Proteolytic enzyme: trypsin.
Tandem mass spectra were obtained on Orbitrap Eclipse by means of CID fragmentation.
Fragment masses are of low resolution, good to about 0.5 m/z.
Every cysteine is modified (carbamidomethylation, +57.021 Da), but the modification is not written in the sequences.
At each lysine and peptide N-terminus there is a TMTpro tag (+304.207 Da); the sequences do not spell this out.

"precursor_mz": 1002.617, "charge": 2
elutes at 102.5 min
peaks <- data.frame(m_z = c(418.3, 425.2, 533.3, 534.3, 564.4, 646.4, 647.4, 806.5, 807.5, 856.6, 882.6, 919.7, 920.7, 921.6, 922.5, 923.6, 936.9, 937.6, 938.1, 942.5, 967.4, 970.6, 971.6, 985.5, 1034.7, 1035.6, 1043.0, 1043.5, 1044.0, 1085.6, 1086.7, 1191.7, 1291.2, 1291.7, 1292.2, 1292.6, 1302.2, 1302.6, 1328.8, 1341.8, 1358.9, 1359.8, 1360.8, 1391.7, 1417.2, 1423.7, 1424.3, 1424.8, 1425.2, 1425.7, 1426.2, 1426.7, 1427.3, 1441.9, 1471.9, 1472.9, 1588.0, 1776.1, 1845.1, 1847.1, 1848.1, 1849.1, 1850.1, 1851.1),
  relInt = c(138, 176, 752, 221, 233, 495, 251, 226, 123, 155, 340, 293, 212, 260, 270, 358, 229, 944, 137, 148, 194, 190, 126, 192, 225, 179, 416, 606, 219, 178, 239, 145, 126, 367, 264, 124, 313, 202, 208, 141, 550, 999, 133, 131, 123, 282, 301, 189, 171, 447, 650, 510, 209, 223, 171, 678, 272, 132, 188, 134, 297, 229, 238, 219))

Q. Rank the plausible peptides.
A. LDLPAGVDIEIKL
Match probability: 99%

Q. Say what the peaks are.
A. 418.3 = b1; 533.3 = b2; 534.3 = b2 13C; 564.4 = y2; 646.4 = b3; 647.4 = b3 13C; 806.5 = y4; 807.5 = y4 13C; 919.7 = y5; 920.7 = y5 13C; 970.6 = b7; 971.6 = b7 13C; 1034.7 = y6; 1035.6 = y6 13C; 1085.6 = b8; 1341.8 = y10-NH3; 1358.9 = y10; 1471.9 = y11

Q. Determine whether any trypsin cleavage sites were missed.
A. The missed-cleavage count is 1, with no cut after K12.

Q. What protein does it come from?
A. 30S ribosomal protein S10 (rpsJ, A0ABY3WJH0), residues 90 to 102.

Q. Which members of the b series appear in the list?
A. b1, b2, b3, b7 and b8.

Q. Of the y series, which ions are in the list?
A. y2, y4, y5, y6, y10 and y11.